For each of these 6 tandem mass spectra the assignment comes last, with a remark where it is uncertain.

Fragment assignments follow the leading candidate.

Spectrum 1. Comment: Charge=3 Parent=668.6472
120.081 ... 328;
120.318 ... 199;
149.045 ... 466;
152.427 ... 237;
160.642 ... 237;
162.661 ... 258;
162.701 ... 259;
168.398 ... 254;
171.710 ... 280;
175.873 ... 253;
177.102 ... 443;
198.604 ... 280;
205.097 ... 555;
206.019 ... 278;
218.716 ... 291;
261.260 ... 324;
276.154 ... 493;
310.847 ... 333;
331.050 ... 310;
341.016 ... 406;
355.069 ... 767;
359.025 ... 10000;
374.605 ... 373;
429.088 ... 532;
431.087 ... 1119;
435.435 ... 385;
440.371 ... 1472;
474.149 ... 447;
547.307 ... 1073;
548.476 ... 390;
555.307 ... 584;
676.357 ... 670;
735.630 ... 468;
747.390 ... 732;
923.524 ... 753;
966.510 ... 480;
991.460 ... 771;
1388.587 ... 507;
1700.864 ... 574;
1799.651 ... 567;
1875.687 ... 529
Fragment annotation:
276.154,y2 +EK
547.307,y5 +TAV
676.357,y6 +E
747.390,y7 +A
991.460,y9 +DE
205.097,b2 +GF
177.102,a2
120.081,F immonium
Match: GFGFVTMSSVDEAETAVEK
Reliability: 90%

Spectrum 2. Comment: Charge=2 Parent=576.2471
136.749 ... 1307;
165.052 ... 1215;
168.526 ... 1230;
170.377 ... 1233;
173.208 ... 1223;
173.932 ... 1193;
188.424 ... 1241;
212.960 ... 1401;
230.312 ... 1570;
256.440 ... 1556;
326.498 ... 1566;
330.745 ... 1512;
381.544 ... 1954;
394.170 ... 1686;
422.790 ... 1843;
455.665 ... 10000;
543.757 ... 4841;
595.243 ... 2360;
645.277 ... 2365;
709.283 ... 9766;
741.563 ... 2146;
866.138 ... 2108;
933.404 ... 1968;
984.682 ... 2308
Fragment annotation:
709.283,y6
933.404,y8-H2O
Match: AEEIADDM[Oxidation]NK
Reliability: 60%

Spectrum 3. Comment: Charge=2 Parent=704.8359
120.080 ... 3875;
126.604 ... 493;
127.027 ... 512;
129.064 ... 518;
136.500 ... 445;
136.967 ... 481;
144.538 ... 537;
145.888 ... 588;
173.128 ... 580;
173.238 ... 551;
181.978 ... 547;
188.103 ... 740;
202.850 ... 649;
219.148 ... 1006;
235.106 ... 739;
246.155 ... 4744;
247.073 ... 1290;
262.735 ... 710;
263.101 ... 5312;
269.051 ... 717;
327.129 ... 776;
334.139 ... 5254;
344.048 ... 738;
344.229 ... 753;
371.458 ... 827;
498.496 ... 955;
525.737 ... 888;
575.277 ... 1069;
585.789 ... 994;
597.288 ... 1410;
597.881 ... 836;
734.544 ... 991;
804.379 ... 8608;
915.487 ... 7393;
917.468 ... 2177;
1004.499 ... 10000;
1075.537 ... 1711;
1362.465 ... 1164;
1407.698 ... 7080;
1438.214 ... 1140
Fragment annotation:
246.155,y2 +AR
575.277,y5 +VDD
804.379,y7 +TQ
917.468,y8 +I
1004.499,y9 +S
1075.537,y10 +A
263.101,b2 +FD
334.139,b3 +A
235.106,a2
120.080,F immonium
Match: FDAASITQVDDAR
Reliability: 99%

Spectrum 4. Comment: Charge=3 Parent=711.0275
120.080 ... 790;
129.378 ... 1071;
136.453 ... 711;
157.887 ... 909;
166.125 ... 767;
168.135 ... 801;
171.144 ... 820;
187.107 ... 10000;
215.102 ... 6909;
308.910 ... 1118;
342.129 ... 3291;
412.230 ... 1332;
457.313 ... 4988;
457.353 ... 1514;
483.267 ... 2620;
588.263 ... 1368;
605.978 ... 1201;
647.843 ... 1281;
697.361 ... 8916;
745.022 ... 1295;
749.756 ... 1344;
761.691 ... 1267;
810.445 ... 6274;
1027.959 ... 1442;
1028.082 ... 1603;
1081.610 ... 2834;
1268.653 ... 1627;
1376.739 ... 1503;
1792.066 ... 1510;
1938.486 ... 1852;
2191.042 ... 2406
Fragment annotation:
412.230,y4
483.267,y5 +A
697.361,y7 +DV
810.445,y8 +I
605.978,y17 3+
215.102,b2 +DV
187.107,a2
342.129,int(PDE)
588.263,int(PDEVF)
120.080,F immonium
Match: DVTPDEVFFSALIDVAGHAK
Reliability: 90%

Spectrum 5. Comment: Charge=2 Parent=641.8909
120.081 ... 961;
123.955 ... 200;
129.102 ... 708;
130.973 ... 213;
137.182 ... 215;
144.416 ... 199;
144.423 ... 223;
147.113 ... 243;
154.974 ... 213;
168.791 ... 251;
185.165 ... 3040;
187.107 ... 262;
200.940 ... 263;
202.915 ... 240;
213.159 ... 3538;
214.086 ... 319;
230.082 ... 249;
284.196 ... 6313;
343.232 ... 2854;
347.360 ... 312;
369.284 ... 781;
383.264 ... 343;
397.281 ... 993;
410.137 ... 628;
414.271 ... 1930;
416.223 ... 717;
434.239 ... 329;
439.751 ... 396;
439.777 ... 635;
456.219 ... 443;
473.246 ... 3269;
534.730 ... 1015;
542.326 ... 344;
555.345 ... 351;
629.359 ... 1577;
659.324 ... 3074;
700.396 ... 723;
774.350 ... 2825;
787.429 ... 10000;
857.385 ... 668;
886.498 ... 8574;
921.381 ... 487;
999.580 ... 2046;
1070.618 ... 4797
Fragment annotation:
147.113,y1 +K
343.232,y3 +PV
414.271,y4 +A
542.326,y6 +GA
629.359,y7 +S
700.396,y8 +A
787.429,y9 +S
886.498,y10 +V
999.580,y11 +L
1070.618,y12 +A
213.159,b2 +VL
284.196,b3 +A
397.281,b4 +L
129.102,y1-H2O
185.165,a2
369.284,a4
187.107,int(VS)
Match: VLALVSASGAAPVK
Reliability: 99%

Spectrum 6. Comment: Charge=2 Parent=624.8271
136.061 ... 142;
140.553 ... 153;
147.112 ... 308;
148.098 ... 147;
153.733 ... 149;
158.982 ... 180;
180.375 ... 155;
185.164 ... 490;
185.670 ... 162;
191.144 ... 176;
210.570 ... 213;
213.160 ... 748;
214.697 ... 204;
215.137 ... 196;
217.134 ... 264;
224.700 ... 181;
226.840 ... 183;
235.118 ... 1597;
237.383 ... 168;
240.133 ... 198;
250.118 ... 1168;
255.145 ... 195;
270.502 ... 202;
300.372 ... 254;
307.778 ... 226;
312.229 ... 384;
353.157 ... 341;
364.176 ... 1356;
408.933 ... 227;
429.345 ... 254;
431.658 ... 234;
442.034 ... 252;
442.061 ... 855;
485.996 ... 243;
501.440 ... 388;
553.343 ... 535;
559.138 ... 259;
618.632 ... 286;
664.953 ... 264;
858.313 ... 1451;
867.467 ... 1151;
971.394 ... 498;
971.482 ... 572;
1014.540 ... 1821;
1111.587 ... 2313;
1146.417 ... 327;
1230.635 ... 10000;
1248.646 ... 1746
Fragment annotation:
553.343,y5
867.467,y8 +NAE
1014.540,y9 +F
1111.587,y10 +P
235.118,b2 +HP
255.145,y2-NH3
364.176,b3-H2O
1248.646,precursor
Match: HPFNAEAPLPR
Reliability: 90%

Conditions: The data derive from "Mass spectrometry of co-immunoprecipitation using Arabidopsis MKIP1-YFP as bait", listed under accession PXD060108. Derived from Arabidopsis thaliana. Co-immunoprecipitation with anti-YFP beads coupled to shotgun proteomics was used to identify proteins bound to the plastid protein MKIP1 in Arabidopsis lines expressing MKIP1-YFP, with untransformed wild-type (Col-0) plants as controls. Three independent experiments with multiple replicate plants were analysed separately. Enzyme used for proteolysis: trypsin. Instrument used: Q Exactive. Fragment peaks have been charge-reduced to 1+ wherever their charge could be determined.